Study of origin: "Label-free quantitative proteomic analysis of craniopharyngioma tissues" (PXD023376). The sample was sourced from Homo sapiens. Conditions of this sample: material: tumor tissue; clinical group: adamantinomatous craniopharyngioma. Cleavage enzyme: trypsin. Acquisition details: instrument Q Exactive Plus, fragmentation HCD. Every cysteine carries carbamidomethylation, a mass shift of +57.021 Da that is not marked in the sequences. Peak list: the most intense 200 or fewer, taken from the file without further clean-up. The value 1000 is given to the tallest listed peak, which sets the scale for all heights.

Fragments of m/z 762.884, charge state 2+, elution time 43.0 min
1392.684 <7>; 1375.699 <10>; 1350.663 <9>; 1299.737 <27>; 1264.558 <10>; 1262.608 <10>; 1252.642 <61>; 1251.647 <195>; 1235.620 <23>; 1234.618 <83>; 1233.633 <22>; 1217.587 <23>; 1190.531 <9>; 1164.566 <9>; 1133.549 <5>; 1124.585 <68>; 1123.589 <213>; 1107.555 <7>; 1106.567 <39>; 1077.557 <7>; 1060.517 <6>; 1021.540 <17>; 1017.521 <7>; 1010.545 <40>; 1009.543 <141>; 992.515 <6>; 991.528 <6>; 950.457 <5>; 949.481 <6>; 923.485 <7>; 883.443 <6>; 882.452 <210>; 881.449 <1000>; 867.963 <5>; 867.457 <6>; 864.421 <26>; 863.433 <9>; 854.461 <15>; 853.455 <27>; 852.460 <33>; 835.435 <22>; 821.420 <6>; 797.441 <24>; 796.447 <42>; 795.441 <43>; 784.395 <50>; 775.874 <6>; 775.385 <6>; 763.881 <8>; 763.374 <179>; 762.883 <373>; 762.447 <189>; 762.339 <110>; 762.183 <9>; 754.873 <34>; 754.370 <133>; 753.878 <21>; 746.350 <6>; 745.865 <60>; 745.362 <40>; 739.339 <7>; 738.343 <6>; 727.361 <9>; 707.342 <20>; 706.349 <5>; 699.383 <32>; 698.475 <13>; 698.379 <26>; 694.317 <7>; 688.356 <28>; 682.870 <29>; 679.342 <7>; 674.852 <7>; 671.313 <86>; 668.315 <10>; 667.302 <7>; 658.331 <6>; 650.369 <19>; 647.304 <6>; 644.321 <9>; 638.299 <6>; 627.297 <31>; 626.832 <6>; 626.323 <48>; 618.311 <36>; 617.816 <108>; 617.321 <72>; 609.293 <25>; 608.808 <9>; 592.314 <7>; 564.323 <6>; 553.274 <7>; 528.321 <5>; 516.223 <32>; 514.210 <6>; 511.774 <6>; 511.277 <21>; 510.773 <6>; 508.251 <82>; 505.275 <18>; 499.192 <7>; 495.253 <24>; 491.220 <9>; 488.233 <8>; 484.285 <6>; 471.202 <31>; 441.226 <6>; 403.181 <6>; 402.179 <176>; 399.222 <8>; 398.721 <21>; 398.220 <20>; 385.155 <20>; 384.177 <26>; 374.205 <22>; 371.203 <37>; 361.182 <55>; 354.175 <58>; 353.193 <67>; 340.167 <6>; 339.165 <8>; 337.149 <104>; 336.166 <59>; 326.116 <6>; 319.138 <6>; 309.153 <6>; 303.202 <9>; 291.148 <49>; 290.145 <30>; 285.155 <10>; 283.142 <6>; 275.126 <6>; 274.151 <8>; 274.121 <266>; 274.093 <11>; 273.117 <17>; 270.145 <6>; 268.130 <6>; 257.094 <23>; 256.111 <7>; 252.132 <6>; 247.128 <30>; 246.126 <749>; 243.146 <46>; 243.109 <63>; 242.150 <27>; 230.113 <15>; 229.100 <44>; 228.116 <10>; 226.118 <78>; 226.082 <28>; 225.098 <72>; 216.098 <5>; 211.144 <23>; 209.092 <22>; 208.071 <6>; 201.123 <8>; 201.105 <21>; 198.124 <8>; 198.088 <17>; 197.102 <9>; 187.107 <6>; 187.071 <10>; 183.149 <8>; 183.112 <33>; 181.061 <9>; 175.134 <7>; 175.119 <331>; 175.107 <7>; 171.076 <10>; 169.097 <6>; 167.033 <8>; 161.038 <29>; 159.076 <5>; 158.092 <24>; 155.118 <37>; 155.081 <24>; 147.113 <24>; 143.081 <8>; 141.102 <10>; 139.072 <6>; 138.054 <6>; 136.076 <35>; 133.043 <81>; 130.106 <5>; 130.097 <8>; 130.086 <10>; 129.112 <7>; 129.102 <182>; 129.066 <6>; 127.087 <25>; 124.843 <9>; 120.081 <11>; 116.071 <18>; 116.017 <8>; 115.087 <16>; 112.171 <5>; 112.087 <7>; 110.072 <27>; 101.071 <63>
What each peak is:
ion	m/z
y1	175.119
y2	290.145
y3	361.182
y4	508.251
y5	671.313
y6	784.395
y7	881.449
y7^2	441.226
y8	1009.543
y8^2	505.275
y9	1123.589
y10	1251.647
y10^2	626.323
y11^2	682.870
b2	274.121
b3	402.179
b4	516.223
b5	644.321
b8	1017.521
y1-NH3	158.092
y2-NH3	273.117
y4-NH3	491.220
y7-H2O	863.433
y7-NH3	864.421
y8-H2O	991.528
y8-NH3	992.515
y9-NH3	1106.567
y10-H2O	1233.633
y10-NH3	1234.618
y10-H2O^2	617.321
y10-NH3^2	617.816
b2-H2O	256.111
b3-NH3	385.155
b4-NH3	499.192
a1	133.043
a2	246.126
parent-H2O^2	753.878
parent-NH3^2	754.370
parent^2	762.883
internal AD-CO	159.076
internal PL-CO	183.149
internal AD	187.071
internal PL	211.144
internal IQ	242.150
internal QN	243.109
internal NK	243.146
internal QNK	371.203
internal PLY	374.205
internal IQNK	484.285
internal PLYFA	592.314
internal PLYFAD	707.342
immonium Q	101.071
immonium R-NH3	112.087
immonium F	120.081
immonium R	129.112
immonium Y	136.076
a2+i	247.128
b2+i	275.126
b3+i	403.181
parent-NH3^2+i	754.873
y7+i	882.452
y8+i	1010.545
y9+i	1124.585
y10-NH3+i	1235.620
y10+i	1252.642
Top hit: CIQNKPLYFADR (high, 99%)
Modifications: only the fixed ones; Calculated monoisotopic mass: 1523.7555 Da; Share of listed intensity explained: 66%; Bond coverage: 11 of 11; Protein match: Annexin A2 (ANXA2, P07355); Species: Homo sapiens; Cleavage: one end was not made by the enzyme